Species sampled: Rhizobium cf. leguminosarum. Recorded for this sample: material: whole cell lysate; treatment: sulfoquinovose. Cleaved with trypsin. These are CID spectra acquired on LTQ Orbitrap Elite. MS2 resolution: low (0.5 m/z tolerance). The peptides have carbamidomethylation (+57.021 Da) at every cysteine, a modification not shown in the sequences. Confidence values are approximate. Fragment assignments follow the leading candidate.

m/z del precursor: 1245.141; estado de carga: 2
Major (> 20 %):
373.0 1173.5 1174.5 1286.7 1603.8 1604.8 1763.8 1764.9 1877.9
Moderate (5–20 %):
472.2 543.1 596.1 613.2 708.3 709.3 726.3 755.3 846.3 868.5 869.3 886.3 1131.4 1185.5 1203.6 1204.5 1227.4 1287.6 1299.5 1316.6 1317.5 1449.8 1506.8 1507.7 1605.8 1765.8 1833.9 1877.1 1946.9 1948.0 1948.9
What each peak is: 373.0 [y3], 472.2 [y4], 543.1 [y5], 596.1 [b6-NH3], 613.2 [b6], 708.3 [b7-H2O], 709.3 [b7-NH3], 726.3 [b7], 755.3 [y7], 869.3 [b8-NH3], 886.3 [b8 or y8], 1131.4 [y21++], 1173.5 [y11], 1174.5 [y11 M+1], 1185.5 [b11-H2O], 1203.6 [b11], 1204.5 [b11 M+1], 1286.7 [y12], 1287.6 [y12 M+1], 1299.5 [b12-NH3], 1316.6 [b12], 1317.5 [b12 M+1], 1449.8 [y13], 1506.8 [y14], 1603.8 [y15], 1604.8 [y15 M+1], 1763.8 [y16], 1764.9 [y16 M+1], 1833.9 [b17], 1877.1 [y17], 1946.9 [b18], 1948.0 [y18], 1948.9 [y18 M+1]
Putative IDs:
#1 NITVNAICPGYIGTEMVLAVPEK	99%
Modifications: only the fixed ones | Chemical formula: C110H181N27O34S2 | Explained intensity: 88% | Bond coverage: 14 of 22 | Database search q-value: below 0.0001 | Neutral mass: 2488.267 Da | Residues whose order the peaks leave open: N1-I2, T3-N5, G13-M16, P21-K23